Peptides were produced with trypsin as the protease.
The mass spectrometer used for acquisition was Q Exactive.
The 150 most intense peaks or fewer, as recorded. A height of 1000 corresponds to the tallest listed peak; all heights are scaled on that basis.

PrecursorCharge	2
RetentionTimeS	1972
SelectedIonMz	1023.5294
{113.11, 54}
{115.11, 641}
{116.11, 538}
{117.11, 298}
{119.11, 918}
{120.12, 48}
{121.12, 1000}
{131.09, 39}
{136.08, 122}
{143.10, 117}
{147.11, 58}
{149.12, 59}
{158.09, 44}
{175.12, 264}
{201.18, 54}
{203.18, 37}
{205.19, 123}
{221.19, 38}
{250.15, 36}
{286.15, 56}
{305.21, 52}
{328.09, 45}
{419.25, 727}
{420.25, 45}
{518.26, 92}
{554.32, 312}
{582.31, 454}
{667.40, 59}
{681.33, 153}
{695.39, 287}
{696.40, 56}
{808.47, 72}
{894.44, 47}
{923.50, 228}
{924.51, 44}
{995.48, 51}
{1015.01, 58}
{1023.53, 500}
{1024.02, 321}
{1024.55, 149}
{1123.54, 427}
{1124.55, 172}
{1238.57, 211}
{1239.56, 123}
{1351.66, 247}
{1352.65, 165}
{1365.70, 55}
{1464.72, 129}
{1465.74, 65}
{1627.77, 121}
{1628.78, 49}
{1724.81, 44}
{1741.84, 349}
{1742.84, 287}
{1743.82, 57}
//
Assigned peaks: 175.12 = y1, 518.26 = y5, 681.33 = y6, 894.44 = y8, 995.48 = y9, 1123.54 = y10, 1238.57 = y11, 1351.66 = y12, 1464.72 = y13, 1627.77 = y14, 419.25 = b1, 582.31 = b2, 695.39 = b3, 808.47 = b4, 923.50 = b5, 1365.70 = b9, 158.09 = y1-NH3, 286.15 = y2-NH3, 554.32 = a2, 667.40 = a3, 1015.01 = precursor-NH3++, 1023.53 = precursor++, 136.08 = Y immonium, 305.21 = whole tag, 113.11 = reporter, 115.11 = reporter, 116.11 = reporter, 117.11 = reporter, 119.11 = reporter, 120.12 = reporter, 121.12 = reporter, 696.40 = b3 iso1, 924.51 = b5 iso1, 1124.55 = y10 iso1, 1628.78 = y14 iso1
Ranking: {"[iTRAQ8plex]-NYILDQTNVYGSAQR": "very high, 99%"}
Elemental formula: C82[13C]7H140N25[15N]O29; Calculated mass: 2045.0485 Da; Intensity explained: 80%; Order taken from the database: N8-V9, G11-Q14